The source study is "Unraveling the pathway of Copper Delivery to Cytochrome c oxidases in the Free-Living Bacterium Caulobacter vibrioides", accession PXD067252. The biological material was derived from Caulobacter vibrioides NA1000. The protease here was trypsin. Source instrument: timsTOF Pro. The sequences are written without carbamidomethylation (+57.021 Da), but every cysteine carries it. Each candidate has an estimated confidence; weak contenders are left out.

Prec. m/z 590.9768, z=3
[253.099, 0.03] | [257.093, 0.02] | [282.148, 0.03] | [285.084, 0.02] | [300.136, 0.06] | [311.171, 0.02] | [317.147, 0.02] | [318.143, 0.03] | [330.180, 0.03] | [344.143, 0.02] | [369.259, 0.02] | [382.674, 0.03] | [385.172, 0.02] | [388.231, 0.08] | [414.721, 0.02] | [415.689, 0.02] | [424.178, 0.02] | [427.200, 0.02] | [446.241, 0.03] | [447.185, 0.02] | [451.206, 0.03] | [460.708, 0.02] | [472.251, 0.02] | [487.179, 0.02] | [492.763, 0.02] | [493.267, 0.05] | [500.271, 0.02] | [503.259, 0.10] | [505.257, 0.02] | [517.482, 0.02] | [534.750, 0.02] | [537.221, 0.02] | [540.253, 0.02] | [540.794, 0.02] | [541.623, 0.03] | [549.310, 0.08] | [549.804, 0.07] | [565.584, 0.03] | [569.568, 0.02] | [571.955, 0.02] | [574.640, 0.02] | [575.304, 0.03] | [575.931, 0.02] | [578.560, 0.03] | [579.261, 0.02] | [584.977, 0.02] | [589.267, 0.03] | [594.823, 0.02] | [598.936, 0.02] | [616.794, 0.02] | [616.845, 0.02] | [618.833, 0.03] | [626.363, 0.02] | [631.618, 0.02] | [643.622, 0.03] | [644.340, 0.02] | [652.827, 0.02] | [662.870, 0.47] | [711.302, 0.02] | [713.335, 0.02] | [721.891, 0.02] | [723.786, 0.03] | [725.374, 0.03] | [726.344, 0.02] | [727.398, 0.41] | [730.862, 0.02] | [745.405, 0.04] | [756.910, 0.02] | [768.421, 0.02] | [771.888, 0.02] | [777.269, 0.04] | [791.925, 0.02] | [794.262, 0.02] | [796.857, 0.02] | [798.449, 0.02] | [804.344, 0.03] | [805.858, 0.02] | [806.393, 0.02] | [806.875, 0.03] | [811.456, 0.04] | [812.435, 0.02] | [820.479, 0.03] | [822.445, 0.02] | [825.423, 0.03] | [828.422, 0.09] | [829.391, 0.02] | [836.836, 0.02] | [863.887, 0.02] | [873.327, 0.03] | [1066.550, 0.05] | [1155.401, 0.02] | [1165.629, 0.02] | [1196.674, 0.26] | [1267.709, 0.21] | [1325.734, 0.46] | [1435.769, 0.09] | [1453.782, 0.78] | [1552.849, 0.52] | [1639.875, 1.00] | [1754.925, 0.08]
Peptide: MSVEGAVLRPLDDAAAR [0.99]
Molecular formula: C74H127N23O25S
Explained intensity: 64%
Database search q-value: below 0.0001
Protein match: N-methylhydantoinase HyuB (CCNA_02454, A0A0H3C9T9)
Position in protein: 125-141
Species: Caulobacter vibrioides
Interpreted peaks: 300.14 b3-H2O+ | 318.14 b3+ | 344.14 int(LDD) | 369.26 int(VLR) | 388.23 y4+ | 414.72 y8++ | 447.19 b4+ | 472.25 b9++ | 492.76 y9++ | 503.26 y5+ | 540.79 y10-NH3++ | 549.31 y10++ | 584.98 parent-H2O+++ | 662.87 y13++ | 727.40 y14++ | 768.42 y15-NH3++ | 828.42 y8+ | 1196.67 y11+ | 1267.71 y12+ | 1435.77 y14-H2O+ | 1453.78 y14+ | 1552.85 y15+ | 1639.88 y16+